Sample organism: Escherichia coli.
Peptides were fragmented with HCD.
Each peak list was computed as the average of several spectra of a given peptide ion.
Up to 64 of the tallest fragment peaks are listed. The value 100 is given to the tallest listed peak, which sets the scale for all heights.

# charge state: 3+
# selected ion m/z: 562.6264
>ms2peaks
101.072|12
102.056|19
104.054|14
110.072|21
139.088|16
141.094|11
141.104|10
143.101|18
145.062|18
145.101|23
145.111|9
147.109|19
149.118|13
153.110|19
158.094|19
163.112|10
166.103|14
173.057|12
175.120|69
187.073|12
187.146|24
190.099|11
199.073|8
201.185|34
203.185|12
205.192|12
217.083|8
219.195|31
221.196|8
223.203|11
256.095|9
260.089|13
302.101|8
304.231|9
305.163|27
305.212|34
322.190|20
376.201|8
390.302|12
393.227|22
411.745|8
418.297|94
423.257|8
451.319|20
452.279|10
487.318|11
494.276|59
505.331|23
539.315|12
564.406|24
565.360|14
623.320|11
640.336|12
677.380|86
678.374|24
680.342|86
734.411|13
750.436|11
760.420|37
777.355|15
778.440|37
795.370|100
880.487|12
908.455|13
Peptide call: [+304.2054]-LSGDTLDGETAFR
How sure: 99%
Next best: n/a
Intensity explained: 61% | Bond coverage: 11 of 12 | Protein match: Alanine--tRNA ligase (alaS, P00957) | Location: 385-397 | Organism: Escherichia coli
Marked peaks: 175.120 = y1, 322.190 = y2, 393.227 = y3, 494.276 = y4, 623.320 = y5, 680.342 = y6, 795.370 = y7, 908.455 = y8, 418.297 = b1, 505.331 = b2, 677.380 = b4, 158.094 = y1-NH3, 305.163 = y2-NH3, 376.201 = y3-NH3, 777.355 = y7-H2O, 487.318 = b2-H2O, 760.420 = b5-H2O, 390.302 = a1, 145.062 = int SG, 173.057 = int GD, 187.073 = int GE, 199.073 = int DT-H2O, 217.083 = int DT, 260.089 = int SGD, 302.101 = int DGE, 102.056 = imm E, 305.212 = cleaved tag, 678.374 = b4 13C